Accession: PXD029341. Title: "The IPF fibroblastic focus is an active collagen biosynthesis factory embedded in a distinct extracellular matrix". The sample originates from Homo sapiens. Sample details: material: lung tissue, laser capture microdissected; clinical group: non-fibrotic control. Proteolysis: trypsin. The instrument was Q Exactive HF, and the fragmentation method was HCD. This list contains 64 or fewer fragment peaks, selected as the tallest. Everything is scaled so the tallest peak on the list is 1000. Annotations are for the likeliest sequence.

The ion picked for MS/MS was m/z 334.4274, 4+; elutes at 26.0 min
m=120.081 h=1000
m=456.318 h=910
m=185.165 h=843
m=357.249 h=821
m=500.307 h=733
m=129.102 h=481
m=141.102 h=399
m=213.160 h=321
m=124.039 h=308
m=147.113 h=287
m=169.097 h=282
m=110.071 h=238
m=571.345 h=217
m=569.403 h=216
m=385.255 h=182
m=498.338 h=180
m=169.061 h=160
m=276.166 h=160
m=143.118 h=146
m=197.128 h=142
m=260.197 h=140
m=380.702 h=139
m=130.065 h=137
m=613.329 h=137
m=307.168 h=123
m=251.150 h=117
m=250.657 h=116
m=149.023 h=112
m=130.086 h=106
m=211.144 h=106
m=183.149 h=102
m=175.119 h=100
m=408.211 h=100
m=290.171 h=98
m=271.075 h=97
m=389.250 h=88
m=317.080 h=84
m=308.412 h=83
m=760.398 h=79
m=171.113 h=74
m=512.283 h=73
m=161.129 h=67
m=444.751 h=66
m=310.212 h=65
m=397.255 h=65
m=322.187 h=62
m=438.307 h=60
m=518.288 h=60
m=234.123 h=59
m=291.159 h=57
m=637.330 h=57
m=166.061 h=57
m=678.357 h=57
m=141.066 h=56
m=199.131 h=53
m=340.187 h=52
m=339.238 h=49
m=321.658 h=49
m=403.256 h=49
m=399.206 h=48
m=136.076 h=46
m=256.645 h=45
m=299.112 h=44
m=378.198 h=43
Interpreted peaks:
| m/z | ion |
|---|---|
| 147.113 | y1 +K |
| 260.197 | y2 +L |
| 397.255 | y3 +H |
| 199.131 | y3(2+) |
| 512.283 | y4 +D |
| 256.645 | y4(2+) |
| 613.329 | y5 +T |
| 307.168 | y5(2+) |
| 760.398 | y6 +F |
| 380.702 | y6(2+) |
| 444.751 | y7(2+) +K |
| 518.288 | y8(2+) +F |
| 129.102 | y1-18 |
| 130.086 | y1-17 |
| 169.061 | b2-17 |
| 110.071 | imm(H) |
| 120.081 | imm(F) |
Possible sequences: {"NANFKFTDHLK": 0.99}
Calculated monoisotopic mass: 1333.6779 Da | Error: +2.0 ppm | Share of listed intensity explained: 28% | Precursor neutral mass: 1333.680 Da | Residues whose order the peaks leave open: N1-N3